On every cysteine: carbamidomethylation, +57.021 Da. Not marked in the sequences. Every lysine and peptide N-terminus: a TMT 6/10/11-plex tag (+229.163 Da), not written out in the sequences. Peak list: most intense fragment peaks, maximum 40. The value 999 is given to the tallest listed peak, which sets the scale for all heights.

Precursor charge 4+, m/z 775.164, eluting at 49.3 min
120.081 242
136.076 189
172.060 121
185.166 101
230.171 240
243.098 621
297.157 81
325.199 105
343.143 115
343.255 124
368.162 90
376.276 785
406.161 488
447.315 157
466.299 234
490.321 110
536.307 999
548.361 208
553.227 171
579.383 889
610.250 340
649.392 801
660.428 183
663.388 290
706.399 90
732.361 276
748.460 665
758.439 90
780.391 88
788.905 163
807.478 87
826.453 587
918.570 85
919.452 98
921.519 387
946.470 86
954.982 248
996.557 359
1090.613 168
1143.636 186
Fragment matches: {"120.081": "immonium F", "230.171": "intact tag", "325.199": "y3(2+)", "343.143": "int(PMN)", "376.276": "y1", "466.299": "b2", "536.307": "y2", "579.383": "b3", "649.392": "y3", "732.361": "b11(2+)", "748.460": "y4", "780.391": "b12-NH3(2+)", "788.905": "b12(2+)", "807.478": "b5", "918.570": "y6", "919.452": "b14(2+)", "921.519": "b6", "946.470": "b15-NH3(2+)", "954.982": "b15(2+)", "1090.613": "y8"}
Putative IDs:
  HVIPMNPNTDDLFNAVGDGIVLCK, probability 99%
Monoisotopic mass: 3096.6142 Da
Protein: Lymphocyte cytosolic protein 1 (Lcp1, A0A8I6G984)
Species: Rattus norvegicus
Observed mass: 3096.627 Da
Order not shown by the fragments: H1-V2, P4-M5, P7-D11, F13-N14, G17-D18, G19-I20

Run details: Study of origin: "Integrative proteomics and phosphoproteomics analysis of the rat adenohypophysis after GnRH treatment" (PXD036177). The sample was sourced from Rattus norvegicus. Conditions of this sample: material: adenohypophysis; multiplexed conditions: negative control and GnRH (gonadorelin) treated. The proteins were cleaved with trypsin. MS/MS on Q Exactive HF, fragmentation by HCD.